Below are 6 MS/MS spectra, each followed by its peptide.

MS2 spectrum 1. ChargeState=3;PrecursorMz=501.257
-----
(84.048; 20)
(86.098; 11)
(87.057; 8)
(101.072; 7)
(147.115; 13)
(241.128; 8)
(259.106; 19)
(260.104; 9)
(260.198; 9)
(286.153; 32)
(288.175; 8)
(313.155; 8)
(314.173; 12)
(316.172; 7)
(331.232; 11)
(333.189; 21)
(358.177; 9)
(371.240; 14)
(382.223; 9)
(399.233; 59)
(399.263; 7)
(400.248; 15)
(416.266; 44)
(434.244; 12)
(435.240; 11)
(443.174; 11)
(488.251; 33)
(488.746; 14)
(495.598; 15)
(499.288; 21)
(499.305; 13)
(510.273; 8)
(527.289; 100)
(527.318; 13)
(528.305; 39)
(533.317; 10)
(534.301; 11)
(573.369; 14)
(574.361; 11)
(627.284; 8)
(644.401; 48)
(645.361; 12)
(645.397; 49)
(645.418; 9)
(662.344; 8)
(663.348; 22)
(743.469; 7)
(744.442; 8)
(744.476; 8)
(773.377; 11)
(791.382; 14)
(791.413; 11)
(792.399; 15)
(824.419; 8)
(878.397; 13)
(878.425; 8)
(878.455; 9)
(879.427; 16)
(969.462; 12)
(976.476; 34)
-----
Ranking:
#1 RELQPSEEVTWK (confidence 0.99)
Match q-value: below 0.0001
Order not shown by the fragments: R1-E2
Peak identities: b4 at 527.289; b3 at 399.233; y8 2+ at 488.251; b2 at 286.153; y2 at 333.189; a3 at 371.240; y6 at 791.382; y1 at 147.115; y3 at 434.244; b8 at 969.462; y6-H2O at 773.377; imm. L/I at 86.098; internal-PSEE at 443.174; y4 at 533.317; y7 at 878.425; y5 at 662.344; b4-NH3 at 510.273

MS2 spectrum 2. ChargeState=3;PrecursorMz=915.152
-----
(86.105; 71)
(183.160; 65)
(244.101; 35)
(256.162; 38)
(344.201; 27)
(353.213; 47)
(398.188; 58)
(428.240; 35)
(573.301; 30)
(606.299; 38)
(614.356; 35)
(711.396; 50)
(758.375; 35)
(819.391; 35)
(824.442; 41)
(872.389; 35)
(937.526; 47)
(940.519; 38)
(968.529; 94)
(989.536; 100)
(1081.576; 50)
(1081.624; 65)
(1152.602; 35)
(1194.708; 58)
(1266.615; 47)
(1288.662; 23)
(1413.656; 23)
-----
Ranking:
#1 KEPLGVC(cam)AIIIPWNYPLMMLAWK (confidence 0.90)
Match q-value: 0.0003
Order not shown by the fragments: K1-I9, P12-W13, P16-K23
Peak identities: y8 at 989.536; b9 at 968.529; b10 at 1081.624; b11 at 1194.708; y10 at 1266.615; y9 at 1152.602

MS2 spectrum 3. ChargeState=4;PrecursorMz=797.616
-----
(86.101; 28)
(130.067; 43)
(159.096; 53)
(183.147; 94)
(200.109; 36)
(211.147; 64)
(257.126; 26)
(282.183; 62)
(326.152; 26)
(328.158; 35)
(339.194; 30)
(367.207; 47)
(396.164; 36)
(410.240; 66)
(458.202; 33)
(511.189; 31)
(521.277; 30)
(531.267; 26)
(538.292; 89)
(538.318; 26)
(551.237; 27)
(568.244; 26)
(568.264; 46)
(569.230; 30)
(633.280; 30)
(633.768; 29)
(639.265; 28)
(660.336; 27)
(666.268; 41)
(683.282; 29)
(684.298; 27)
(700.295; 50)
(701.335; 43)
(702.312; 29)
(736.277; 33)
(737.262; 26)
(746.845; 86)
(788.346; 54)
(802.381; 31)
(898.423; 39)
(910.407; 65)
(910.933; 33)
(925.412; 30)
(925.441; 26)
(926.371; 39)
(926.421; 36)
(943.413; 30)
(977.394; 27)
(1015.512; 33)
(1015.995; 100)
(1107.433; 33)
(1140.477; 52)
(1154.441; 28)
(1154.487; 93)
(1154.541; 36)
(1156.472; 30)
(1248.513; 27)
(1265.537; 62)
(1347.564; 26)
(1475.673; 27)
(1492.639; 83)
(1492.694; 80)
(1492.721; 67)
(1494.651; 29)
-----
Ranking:
#1 QTNNQNWGSQPIAQQPLQGGDHSGNYGYK (confidence 0.90)
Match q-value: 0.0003
Order not shown by the fragments: Q1-N4, Q5-N6, W7-G8, S9-I12, A13-Q15, P16-Q18, G19-D21, G24-K29
Peak identities: y11 at 1154.487; y14 2+ at 746.845; y14 at 1492.694; internal-QPIA at 410.240; y17 2+ at 910.407; internal-PIA at 282.183; y12-NH3 at 1265.537; y7 at 788.346; b10-H2O at 1140.477; b6 at 700.295; y6 at 701.335; b8-NH3 at 926.371; internal-HSGN at 396.164; b4 at 458.202; b8 at 943.413; b5-NH3 at 569.230; y8 at 925.412; b6-NH3 at 683.282; y6-NH3 at 684.298; y14-NH3 at 1475.673; b5-H2O at 568.244; b3-H2O at 326.152

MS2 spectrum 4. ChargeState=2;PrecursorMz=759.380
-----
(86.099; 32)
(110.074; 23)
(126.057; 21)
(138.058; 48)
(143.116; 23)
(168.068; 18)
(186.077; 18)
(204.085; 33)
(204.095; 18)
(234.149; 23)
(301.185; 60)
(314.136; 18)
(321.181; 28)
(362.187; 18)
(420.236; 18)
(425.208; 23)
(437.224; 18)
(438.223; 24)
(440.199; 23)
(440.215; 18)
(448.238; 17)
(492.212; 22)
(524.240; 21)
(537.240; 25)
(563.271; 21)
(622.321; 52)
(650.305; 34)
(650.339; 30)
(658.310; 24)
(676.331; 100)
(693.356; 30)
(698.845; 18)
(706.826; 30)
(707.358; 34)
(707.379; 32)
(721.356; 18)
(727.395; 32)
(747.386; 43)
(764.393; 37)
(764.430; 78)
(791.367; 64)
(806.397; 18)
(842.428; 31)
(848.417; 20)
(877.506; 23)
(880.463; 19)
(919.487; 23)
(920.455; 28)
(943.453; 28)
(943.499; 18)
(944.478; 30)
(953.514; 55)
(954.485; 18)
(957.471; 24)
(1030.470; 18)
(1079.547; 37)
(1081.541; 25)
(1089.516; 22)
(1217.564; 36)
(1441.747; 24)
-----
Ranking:
#1 (pyro)-QLHNSLDPSELPGK (confidence 0.90)
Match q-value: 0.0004
Order not shown by the fragments: Q1-H3, N4-L6, P8-L11, P12-K14
Peak identities: b6 at 676.331; b7 at 791.367; y3 at 301.185; b11 at 1217.564; imm. L/I at 86.099; y7 at 727.395; y8 at 842.428; imm. H at 110.074; internal-PSE at 314.136; b3 at 362.187

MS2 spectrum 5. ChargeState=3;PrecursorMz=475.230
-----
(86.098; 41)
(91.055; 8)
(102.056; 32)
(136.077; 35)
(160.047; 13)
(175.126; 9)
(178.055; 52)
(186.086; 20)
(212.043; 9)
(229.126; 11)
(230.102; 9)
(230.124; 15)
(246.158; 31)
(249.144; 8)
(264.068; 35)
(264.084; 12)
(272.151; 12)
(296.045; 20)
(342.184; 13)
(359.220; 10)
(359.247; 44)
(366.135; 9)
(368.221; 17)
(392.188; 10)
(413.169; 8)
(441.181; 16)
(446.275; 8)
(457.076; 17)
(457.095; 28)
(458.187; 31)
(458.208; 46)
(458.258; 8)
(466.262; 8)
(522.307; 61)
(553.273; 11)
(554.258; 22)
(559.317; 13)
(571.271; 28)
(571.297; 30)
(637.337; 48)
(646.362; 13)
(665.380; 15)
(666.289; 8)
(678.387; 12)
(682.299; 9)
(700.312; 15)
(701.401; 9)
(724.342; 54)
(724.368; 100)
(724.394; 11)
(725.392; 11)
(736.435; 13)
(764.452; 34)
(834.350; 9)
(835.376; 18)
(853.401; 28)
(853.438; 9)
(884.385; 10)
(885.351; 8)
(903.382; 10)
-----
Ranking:
#1 TQNNLESDYLAR (confidence 0.99)
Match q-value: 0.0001
Order not shown by the fragments: T1-N4, A11-R12
Peak identities: y6 at 724.368; y4 at 522.307; y5 at 637.337; b4 at 458.208; y3 at 359.247; imm. L/I at 86.098; imm. Y at 136.077; imm. E at 102.056; y2 at 246.158; b5 at 571.297; y7 at 853.401; b5-NH3 at 554.258; b4-NH3 at 441.181; b5-H2O at 553.273; internal-DYL at 392.188; b8-H2O at 884.385; internal-SDY at 366.135

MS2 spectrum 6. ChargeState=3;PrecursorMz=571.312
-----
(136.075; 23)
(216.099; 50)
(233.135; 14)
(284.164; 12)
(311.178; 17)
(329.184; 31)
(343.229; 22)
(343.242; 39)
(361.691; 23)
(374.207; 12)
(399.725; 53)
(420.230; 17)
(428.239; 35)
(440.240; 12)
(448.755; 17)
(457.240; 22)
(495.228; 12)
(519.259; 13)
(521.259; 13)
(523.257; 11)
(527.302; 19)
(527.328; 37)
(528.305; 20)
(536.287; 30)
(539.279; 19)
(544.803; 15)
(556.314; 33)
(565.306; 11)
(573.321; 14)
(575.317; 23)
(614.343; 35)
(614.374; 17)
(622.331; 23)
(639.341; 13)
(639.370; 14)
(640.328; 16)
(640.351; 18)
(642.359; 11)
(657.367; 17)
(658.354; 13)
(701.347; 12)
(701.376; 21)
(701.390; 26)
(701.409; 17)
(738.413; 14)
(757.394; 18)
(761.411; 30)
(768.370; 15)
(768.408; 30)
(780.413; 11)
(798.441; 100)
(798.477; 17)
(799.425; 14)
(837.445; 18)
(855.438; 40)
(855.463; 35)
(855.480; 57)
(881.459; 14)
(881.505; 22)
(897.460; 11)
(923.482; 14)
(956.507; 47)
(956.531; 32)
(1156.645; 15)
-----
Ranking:
#1 TNIQVTVTGPSSPSPVK (confidence 0.99)
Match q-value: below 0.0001
Order not shown by the fragments: T1-N2, P13-S14, P15-K17
Peak identities: y8 at 798.441; y8 2+ at 399.725; b2 at 216.099; y10 at 956.507; y5 at 527.328; y6 at 614.343; y9 2+ at 428.239; y9 at 855.463; b5 at 556.314; b3 at 329.184; y3 at 343.229; b4 at 457.240; y7 at 701.376; b5-NH3 at 539.279; y9-H2O at 837.445; b6 at 657.367; b3-H2O at 311.178; b6-NH3 at 640.328; y12 at 1156.645; b7-H2O at 738.413; b6-H2O at 639.341; internal-SPV at 284.164; parent-H2O 3+ at 565.306; y8-H2O at 780.413; b9-NH3 at 897.460

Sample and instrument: The analysed material came from Homo sapiens. Raw data were re-searched with three search engines and a combined score under target-decoy FDR control. Runs are repeated analyses of the same fibroblast line, with no experimental groups. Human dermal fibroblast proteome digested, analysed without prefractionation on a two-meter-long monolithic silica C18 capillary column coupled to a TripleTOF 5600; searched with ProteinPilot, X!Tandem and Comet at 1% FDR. The sample was digested using trypsin. Mass spectrometer used: TripleTOF 5600.